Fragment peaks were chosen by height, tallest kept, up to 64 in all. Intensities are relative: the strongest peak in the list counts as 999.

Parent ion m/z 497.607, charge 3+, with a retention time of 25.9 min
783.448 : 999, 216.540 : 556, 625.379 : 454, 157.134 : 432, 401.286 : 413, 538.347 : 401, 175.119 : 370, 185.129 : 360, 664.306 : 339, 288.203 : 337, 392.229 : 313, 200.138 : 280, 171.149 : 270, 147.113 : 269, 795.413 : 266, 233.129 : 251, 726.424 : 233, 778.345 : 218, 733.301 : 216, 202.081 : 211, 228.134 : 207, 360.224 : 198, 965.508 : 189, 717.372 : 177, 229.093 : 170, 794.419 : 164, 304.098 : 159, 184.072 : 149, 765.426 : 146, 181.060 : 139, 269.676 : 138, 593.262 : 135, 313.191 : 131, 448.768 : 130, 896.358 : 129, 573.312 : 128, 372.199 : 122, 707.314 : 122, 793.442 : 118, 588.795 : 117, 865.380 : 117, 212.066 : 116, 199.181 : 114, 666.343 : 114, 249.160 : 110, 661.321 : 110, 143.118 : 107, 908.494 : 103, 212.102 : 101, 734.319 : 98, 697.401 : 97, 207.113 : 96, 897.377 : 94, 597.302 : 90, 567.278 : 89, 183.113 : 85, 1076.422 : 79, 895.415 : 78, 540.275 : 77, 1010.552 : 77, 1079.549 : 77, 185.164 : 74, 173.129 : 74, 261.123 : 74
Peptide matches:
1) LAINNGPNSLHGGVK (99%)
Mods: none; Cleavages seen: 8 of 14; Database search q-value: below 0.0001; From protein: Galactose mutarotase (GALM, Q5EA79); Location: 97-111; Precursor neutral mass: 1489.799 Da; Order not fixed by the main ion series: L1-A2, P7-N8, S9-H11, G12-V14
Peaks accounted for:
147.113  y1 +K
360.224  y4 +GGV
697.401  y7 +SLH
908.494  y9 +PN
965.508  y10 +G
1079.549  y11 +N
540.275  y11^2
597.302  y12^2 +N
185.129  b2 +LA
794.419  b8
793.442  y8-H2O
588.795  y12-NH3^2
157.134  a2
Probably co-isolated: AGSRYENSNNLGTSHLLR/4 at m/z 498.00, with y1 175.119, y2 288.203, b4 372.199, y3 401.286, y4 538.347, y5 625.379, b6 664.306, y6 726.424, b7 778.345, y7 783.448, b8 865.380

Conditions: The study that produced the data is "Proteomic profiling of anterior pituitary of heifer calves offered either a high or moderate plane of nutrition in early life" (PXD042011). The sample is from Bos taurus. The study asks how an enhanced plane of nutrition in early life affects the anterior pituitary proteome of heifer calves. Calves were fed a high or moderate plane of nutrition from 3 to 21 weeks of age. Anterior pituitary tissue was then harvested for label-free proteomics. Peptides were produced with trypsin as the protease. Acquisition details: instrument Q Exactive HF, fragmentation HCD.